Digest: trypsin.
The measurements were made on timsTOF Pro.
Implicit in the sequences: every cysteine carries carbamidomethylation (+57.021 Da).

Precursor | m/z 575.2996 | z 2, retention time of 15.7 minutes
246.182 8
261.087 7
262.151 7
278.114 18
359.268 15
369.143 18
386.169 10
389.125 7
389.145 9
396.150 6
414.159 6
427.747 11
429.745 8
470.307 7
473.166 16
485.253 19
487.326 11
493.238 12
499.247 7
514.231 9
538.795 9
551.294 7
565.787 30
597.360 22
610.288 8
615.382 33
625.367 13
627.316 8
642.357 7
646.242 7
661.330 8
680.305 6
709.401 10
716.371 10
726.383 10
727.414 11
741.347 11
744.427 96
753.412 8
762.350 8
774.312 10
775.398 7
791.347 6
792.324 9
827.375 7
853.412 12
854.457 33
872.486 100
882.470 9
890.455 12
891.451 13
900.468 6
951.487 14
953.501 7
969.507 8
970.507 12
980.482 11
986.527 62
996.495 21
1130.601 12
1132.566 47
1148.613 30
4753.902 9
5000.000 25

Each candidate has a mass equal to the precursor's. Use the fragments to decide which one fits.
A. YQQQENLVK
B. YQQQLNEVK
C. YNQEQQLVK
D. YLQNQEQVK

The answer is C. Counting the matched b and y ions gives 5 for A, 4 for B, 8 for C and 2 for D.

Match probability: 99%
Ion assignments: 246.18 is y2+, 261.09 is b2-NH3+, 278.11 is b2+, 359.27 is y3+, 386.17 is int. QEQ, 389.15 is b3-NH3+, 427.75 is y7-H2O++, 485.25 is y8-NH3++, 487.33 is y4+, 514.23 is int. QEQQ, 615.38 is y5+, 646.24 is b5-NH3+, 744.43 is y6+, 774.31 is b6-NH3+, 872.49 is y7+, 969.51 is y8-NH3+, 986.53 is y8+